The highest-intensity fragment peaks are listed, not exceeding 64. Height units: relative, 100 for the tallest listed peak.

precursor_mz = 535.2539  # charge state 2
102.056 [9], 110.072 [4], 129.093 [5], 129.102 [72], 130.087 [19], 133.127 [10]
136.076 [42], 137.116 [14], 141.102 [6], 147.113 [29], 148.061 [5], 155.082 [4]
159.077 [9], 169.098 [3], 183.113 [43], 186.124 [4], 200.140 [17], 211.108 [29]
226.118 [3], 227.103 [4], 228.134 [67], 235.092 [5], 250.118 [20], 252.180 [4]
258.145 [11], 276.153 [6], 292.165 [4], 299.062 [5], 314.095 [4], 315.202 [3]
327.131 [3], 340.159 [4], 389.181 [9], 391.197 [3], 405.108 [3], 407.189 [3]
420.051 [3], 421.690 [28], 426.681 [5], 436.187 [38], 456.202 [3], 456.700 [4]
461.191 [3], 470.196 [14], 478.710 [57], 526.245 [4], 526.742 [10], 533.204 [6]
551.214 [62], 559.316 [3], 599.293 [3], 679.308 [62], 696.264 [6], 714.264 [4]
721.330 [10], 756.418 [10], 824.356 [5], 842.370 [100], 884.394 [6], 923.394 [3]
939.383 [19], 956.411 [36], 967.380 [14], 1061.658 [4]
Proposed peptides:
- LNYKDC[Carbamidomethyl]EK (0.99)
Calculated mass: 1068.4910 Da; Intensity explained: 75%; Bond coverage: 7 of 7; Organism: Homo sapiens; Observed mass: 1068.493 Da; Order not fixed by the main ion series: none
Peak labels:
immonium E	102.056
y(1)-H2O	129.102
y(1)-NH3	130.087
immonium Y	136.076
y(1)	147.113
a(2)	200.140
b(2)-NH3	211.108
b(2)	228.134
y(2)-H2O	258.145
y(2)	276.153
int. YK	292.165
y(5)^2+	340.159
b(3)	391.197
int. DC[Carbamidomethyl]E	405.108
y(6)^2+	421.690
y(3)	436.187
y(7)-NH3^2+	470.196
y(7)^2+	478.710
precursor-H2O^2+	526.245
precursor-NH3^2+	526.742
y(4)-H2O	533.204
y(4)	551.214
y(5)	679.308
y(6)-H2O	824.356
y(6)	842.370
b(7)	923.394
y(7)-NH3	939.383
y(7)	956.411

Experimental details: Biological source: Homo sapiens. Sample conditions: extract: whole proteome; method: triplex SILAC (light/medium/heavy), basic reversed-phase fractionation, Q Exactive; silac mix: light DMSO, medium lenalidomide 1 uM, heavy lenalidomide 10 uM; fraction: 09. The enzyme used for digestion was trypsin. Ion dissociation was performed by HCD.